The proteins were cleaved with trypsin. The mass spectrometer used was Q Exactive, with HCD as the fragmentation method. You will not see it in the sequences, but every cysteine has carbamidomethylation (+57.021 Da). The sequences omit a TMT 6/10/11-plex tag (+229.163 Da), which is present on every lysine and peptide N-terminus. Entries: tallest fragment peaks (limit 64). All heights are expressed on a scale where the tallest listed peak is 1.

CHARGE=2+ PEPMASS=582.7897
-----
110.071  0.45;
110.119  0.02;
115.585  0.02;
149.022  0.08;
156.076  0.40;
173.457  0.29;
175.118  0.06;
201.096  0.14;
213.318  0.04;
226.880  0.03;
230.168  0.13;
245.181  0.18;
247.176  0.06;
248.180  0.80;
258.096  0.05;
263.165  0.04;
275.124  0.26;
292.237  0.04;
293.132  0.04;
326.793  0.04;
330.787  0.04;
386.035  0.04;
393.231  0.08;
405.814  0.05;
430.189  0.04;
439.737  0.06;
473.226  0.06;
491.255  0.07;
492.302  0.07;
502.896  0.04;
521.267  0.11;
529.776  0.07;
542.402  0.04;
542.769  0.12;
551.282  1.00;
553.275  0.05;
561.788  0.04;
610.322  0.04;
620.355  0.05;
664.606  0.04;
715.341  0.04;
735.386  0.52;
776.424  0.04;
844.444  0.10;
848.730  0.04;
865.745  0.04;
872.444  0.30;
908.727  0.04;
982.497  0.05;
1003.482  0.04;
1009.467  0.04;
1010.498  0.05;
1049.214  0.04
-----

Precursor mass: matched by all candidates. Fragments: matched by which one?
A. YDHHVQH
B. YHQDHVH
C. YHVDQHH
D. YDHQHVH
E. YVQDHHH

Selected: E, YVQDHHH. b and y ions matched in the spectrum: 2 for A, 2 for B, 4 for C, 2 for D and 8 for E.

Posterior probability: 99%
Labelled peaks:
735.386: b4
110.071: H immonium
156.076: y1
872.444: b5
275.124: y2-H2O
230.168: tag ion
844.444: a5
393.231: b1
492.302: b2
620.355: b3
293.132: y2
430.189: y3